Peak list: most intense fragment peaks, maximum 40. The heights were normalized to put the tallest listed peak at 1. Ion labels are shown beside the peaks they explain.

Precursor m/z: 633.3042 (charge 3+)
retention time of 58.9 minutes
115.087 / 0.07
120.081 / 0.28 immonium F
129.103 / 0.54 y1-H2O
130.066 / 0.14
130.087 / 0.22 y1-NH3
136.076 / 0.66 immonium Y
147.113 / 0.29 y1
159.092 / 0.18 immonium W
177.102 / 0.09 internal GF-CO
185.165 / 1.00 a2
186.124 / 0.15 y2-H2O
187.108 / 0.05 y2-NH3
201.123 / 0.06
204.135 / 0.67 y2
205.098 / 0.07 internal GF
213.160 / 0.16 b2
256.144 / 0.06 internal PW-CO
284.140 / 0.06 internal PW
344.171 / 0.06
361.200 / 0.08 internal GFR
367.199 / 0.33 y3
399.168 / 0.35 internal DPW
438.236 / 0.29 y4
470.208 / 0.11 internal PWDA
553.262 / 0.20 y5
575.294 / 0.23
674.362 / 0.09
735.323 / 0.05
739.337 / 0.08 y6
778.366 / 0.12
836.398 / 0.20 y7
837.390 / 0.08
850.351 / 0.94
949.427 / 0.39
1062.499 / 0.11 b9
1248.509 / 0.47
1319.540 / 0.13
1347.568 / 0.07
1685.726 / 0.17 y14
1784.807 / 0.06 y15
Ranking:
  IVGFRVDC(cam)DPWDAYGK (confidence 99%)
Elemental formula: C86H124N22O25S
Calculated monoisotopic mass: 1896.8829 Da
Backbone bonds with an ion: 9 of 15
Order not fixed by the main ion series: G3-D9

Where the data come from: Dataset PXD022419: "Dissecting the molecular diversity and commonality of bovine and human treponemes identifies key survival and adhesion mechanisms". Recorded for this sample: material: cell pellet. Protease for the digest: trypsin. Acquisition was done on Q Exactive.